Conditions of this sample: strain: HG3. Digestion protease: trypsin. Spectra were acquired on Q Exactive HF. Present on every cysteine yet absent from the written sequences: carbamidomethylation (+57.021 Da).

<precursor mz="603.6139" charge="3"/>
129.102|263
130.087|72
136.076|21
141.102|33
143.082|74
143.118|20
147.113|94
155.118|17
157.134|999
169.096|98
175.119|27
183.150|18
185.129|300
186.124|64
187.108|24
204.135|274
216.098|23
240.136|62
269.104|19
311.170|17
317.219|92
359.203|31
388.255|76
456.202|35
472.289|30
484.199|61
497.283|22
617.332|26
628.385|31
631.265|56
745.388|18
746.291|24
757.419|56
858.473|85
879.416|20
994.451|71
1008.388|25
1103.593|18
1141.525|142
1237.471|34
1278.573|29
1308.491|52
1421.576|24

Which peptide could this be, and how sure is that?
{"ALAGSMHFDFDNDALGK": 0.99}

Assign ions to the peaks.
  157.134 a2+
  185.129 b2+
  204.135 y2+
  129.102 y1-H2O+
  1141.525 y10+
  147.113 y1+
  317.219 y3+
  388.255 y4+
  130.087 y1-NH3+
  994.451 y9+
  186.124 y2-H2O+
  1278.573 y11+
  617.332 y6+
  187.108 y2-NH3+
  1421.576 b13+
  216.098 int AGS
  879.416 y8+

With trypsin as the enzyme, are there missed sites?
No.

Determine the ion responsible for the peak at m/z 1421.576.
Assignment for m/z 1421.576: b13+, i.e. the first 13 residues (ALAGSMHFDFDND), charge 1+.

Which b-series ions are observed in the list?
b2 and b13.

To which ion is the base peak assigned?
Ion a2+ is the peak at m/z 157.134: the first 2 residues (AL), charge 1+, minus CO.